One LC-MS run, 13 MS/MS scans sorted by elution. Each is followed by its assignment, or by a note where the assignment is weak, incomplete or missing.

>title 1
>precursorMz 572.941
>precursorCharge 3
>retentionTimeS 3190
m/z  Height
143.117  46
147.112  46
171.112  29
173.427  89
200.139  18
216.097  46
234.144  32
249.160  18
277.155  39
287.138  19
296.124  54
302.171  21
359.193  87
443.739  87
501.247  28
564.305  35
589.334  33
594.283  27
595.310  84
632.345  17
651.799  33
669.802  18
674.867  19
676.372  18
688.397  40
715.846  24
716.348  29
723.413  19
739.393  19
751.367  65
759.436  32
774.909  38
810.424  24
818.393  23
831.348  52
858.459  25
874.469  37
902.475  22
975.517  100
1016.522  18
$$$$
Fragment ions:
ion	m/z
y1	147.112
b2	216.097
y2	234.144
b3	287.138
y7²⁺	443.739
y8²⁺	501.247
y10²⁺	594.283
y5	595.310
y11²⁺	651.799
y12²⁺	715.846
y12²⁺+i	716.348
y6	723.413
y13²⁺	751.367
b8	831.348
Sequence: TNAKDADDYKFS[Formyl]VSK
ID confidence: 0.80
Alternative assignments: TNAKDADDYKFSVS[Formyl]K, 0.05; something else, 0.15
Positional isomers that this scan does not fully resolve.
Protein match: Cell wall-binding repeat protein (CLOSTASPAR_06705, C0DBP8)

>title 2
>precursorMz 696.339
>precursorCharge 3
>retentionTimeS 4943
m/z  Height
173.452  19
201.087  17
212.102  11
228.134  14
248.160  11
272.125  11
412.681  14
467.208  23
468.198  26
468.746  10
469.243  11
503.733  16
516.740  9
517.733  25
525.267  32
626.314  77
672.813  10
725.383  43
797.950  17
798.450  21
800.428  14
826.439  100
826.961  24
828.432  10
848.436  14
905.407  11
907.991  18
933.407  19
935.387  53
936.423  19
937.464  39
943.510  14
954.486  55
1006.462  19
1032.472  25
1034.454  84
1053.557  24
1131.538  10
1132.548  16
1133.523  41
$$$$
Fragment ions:
ion	m/z
int QV	228.134
y2	248.160
b8²⁺	468.198
y9-H2O²⁺	468.746
y9-H2O²⁺+i	469.243
b9²⁺	517.733
y5	525.267
y6	626.314
b12-H2O²⁺	672.813
y7	725.383
y14²⁺	800.428
y8	826.439
b8	935.387
y9-NH3	937.464
y9	954.486
a9	1006.462
b9	1034.454
y10	1053.557
b10	1133.523
Sequence: AGS[Formyl]DERYQVVQTVTGGYTK
ID confidence: 0.50
Alternative assignments: [Formyl]-AGSDERYQVVQTVTGGYTK, 0.35; something else, 0.15
Positional isomers that this scan does not fully resolve.
Protein match: Glucan-binding YG repeat protein (ABID13_002364, A0ABV2FXG7)

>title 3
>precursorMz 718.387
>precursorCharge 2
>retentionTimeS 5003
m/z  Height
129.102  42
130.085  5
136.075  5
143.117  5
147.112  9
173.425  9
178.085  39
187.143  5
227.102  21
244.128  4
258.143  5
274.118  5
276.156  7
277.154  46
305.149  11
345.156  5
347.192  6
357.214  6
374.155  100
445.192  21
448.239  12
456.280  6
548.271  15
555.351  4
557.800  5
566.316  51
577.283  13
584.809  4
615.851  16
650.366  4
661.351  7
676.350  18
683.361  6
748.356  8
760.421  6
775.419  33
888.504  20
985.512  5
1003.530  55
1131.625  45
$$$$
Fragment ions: -
Sequence: unknown

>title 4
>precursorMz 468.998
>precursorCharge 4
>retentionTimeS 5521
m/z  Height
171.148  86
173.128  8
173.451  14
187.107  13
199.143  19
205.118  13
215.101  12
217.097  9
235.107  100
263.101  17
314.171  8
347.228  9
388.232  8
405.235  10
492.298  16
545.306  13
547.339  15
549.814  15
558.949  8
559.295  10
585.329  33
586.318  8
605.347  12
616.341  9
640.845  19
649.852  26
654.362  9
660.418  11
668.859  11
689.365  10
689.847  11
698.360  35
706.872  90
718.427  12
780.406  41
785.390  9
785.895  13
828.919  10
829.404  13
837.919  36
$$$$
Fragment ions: -
Sequence: not identified

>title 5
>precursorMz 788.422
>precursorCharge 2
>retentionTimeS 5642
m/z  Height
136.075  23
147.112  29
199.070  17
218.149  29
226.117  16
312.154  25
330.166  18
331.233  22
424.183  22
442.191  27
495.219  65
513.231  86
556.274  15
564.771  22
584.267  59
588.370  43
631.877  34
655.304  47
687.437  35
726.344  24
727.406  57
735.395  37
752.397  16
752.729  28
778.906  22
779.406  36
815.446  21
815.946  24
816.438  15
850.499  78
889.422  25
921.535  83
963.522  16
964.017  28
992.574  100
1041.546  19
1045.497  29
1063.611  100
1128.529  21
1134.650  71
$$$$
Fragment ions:
ion	m/z
immonium Y	136.075
y1	147.112
b2	199.070
y2	218.149
y3	331.233
b4-H2O	424.183
b4	442.191
b5-H2O	495.219
b5	513.231
a6	556.274
b12-H2O²⁺	564.771
b6	584.267
y6	588.370
y13²⁺	631.877
b7	655.304
y7	687.437
b8	726.344
precursor-H2O²⁺	779.406
y8	850.499
y9	921.535
y10	992.574
b11	1045.497
y11	1063.611
b12-H2O	1128.529
y12	1134.650
Sequence: TN[Ammonia-loss]DKAAAAYVGTVIAK
ID confidence: 0.75
Alternative assignments: something else, 0.25

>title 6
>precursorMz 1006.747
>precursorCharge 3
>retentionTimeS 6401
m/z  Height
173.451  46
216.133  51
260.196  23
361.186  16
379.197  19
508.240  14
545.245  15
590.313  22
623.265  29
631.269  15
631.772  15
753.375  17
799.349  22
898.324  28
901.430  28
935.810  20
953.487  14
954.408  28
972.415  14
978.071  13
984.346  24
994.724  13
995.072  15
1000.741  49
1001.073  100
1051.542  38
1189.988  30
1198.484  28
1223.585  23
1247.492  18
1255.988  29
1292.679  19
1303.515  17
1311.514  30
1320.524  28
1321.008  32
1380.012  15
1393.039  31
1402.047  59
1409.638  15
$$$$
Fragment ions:
ion	m/z
b2	216.133
y2	260.196
b3-H2O	361.186
b3	379.197
b4	508.240
y5	590.313
b5	623.265
y6	753.375
b14²⁺	898.324
b16²⁺	984.346
precursor-H2O³⁺	1000.741
precursor-NH3³⁺	1001.073
y9	1051.542
y20²⁺	1198.484
y11	1223.585
y21-NH3²⁺	1247.492
y21²⁺	1255.988
y22-H2O²⁺	1311.514
y22²⁺	1320.524
b23²⁺	1380.012
y23-H2O²⁺	1393.039
y23²⁺	1402.047
Sequence: SKYEDGSEYWYYADGDGQIYSNEIK plus a calcium ion in place of two protons (+37.947 Da), site not determined
ID confidence: 0.40
Alternative assignments: something else, 0.60

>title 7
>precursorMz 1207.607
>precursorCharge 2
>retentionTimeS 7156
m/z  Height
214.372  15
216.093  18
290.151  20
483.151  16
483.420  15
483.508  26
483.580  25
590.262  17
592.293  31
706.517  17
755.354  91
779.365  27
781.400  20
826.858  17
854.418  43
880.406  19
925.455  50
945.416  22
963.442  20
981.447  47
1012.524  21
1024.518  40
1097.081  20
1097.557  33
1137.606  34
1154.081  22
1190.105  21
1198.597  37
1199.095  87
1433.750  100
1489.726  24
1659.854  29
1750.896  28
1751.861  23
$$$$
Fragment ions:
ion	m/z
y5	592.293
y6	755.354
b7	779.365
y7	854.418
b8	880.406
y8	925.455
b9-H2O	963.442
b9	981.447
y18²⁺	1012.524
y9	1024.518
y20²⁺	1097.557
y10	1137.606
precursor-H2O²⁺	1198.597
precursor-NH3²⁺	1199.095
y13	1433.750
b14	1489.726
b16	1659.854
y16	1750.896
Sequence: YGLGSK[Carboxymethyl]DTTPAQIVAVYENTTK
ID confidence: 0.70
Alternative assignments: something else, 0.30

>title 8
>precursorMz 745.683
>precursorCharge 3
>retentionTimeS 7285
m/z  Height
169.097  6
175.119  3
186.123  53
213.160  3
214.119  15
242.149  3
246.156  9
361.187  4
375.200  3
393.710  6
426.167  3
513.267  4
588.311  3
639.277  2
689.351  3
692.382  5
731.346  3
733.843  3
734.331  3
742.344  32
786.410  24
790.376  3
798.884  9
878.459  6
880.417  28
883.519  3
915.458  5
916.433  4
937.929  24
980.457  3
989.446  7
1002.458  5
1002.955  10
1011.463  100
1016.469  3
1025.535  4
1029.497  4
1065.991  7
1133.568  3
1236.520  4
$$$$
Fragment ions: -
Sequence: unknown

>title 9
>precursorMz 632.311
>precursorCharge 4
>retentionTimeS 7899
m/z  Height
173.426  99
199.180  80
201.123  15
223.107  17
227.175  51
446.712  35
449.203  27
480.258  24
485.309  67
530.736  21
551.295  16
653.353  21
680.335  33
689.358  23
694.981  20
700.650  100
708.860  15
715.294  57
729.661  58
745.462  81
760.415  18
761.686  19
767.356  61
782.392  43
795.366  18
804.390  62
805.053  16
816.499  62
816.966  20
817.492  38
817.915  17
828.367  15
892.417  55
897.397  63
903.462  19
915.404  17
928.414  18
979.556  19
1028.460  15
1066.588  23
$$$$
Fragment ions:
ion	m/z
a2	199.180
b2	227.175
y8²⁺	446.712
y4	480.258
y5	551.295
y6	680.335
y7	795.366
y8	892.417
y18²⁺	928.414
Sequence: ILLSPFNGTAAPITEAPDEAFASR and a calcium ion in place of two protons (+37.947 Da), position not fixed by the fragments
ID confidence: 0.40
Alternative assignments: something else, 0.60

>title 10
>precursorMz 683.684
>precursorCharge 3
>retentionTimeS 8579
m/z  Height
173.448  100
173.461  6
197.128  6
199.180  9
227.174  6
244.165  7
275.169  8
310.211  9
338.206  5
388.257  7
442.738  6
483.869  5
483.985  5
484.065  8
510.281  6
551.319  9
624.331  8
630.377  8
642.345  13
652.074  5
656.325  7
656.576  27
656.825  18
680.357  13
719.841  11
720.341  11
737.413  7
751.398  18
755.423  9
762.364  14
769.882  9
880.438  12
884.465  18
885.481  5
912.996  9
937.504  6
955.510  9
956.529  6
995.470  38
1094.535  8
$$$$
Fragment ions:
ion	m/z
y3	275.169
y4	388.257
b8²⁺	442.738
y5	551.319
b6-H2O	624.331
b6	642.345
y6	680.357
b7-H2O	737.413
y7	751.398
b7	755.423
y8	880.438
b8	884.465
b9-H2O	937.504
b9	955.510
y9	995.470
y10	1094.535
Sequence: [Formyl]-KAEATLIEAVDEAEYLGAK
ID confidence: 0.70
Alternative assignments: KAEAT[Formyl]LIEAVDEAEYLGAK, 0.10; something else, 0.20
Positional isomers that this scan does not fully resolve.

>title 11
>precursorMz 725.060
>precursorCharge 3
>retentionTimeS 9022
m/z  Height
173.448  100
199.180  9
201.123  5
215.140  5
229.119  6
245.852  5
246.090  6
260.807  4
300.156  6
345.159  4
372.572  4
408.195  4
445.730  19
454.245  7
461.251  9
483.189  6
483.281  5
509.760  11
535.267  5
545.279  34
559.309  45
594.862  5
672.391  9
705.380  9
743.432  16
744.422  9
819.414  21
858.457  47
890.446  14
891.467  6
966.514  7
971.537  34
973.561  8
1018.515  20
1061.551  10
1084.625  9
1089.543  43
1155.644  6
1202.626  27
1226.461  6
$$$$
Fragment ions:
ion	m/z
int TV	201.123
int ID	229.119
int IDA	300.156
b7²⁺	445.730
b3	461.251
b8²⁺	509.760
b9²⁺	545.279
y5	559.309
y6	672.391
b5	705.380
y7	743.432
b6	819.414
y8	858.457
b7	890.446
y9	971.537
b8	1018.515
a9	1061.551
y10	1084.625
b9	1089.543
y11	1155.644
b10	1202.626
Sequence: [Formyl]-LYRPFNAQALIDAIPDTVK
ID confidence: 0.80
Alternative assignments: something else, 0.20

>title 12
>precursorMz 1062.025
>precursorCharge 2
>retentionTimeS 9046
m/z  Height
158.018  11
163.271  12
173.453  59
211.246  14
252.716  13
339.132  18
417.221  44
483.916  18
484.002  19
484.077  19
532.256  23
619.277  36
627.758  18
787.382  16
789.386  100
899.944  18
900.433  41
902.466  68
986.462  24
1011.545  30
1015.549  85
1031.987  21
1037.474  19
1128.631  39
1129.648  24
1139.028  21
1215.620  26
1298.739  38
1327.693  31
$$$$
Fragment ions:
ion	m/z
y4	417.221
y6	619.277
y8	789.386
y9	902.466
y10	1015.549
y11	1128.631
y13	1298.739
b13-CH4SO	1327.693
Sequence: M[Oxidation]YDDNGLGLILLGLSN[Deamidated]GGQR
ID confidence: 0.90
Modified residues: oxidation on M1 and deamidation on N16
Formula: C90H147N25O32S

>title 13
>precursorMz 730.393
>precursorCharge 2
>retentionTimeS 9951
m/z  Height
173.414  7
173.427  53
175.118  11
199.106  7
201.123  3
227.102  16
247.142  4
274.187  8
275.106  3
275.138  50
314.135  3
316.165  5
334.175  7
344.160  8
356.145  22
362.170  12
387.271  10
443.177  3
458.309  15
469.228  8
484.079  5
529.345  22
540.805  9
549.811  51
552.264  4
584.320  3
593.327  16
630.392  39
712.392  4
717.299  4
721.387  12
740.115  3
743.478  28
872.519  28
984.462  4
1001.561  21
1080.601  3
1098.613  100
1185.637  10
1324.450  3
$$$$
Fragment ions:
ion	m/z
y1	175.118
int PE-CO	199.106
int PE	227.102
a2	247.142
y2	274.187
b2	275.138
int SPE	314.135
a3	334.175
b3-H2O	344.160
int PEE	356.145
b3	362.170
y3	387.271
int SPEE	443.177
y4	458.309
int PEEL	469.228
y5	529.345
y10-H2O²⁺	540.805
y10²⁺	549.811
y11-H2O²⁺	584.320
y11²⁺	593.327
y6	630.392
precursor-H2O²⁺	721.387
y7	743.478
y8	872.519
b9-H2O	984.462
y9	1001.561
y10-H2O	1080.601
y10	1098.613
y11	1185.637
Sequence: [Formyl]-VFSPEELTAALVR
ID confidence: 0.80
Alternative assignments: something else, 0.20

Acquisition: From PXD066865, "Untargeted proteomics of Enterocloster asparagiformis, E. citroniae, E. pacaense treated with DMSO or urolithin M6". Study of urolithin metabolism by gut Enterocloster species. Cultures of E. asparagiformis, E. citroniae and E. pacaense were treated with urolithin M6 or DMSO vehicle, and untargeted proteomics was used to find proteins induced by the urolithin, leading to a 10-hydroxy urolithin dehydroxylase operon (uxd). Anaerobic cultures treated 4 h with 50 µM urolithin M6 or DMSO; cells pelleted, PBS-washed, sonicated in Tris/NaCl lysis buffer with protease inhibitors; soluble proteins analysed by untargeted LC-MS/MS on an Orbitrap Fusion. The proteins underwent trypsin digestion. The instrument was Orbitrap Fusion.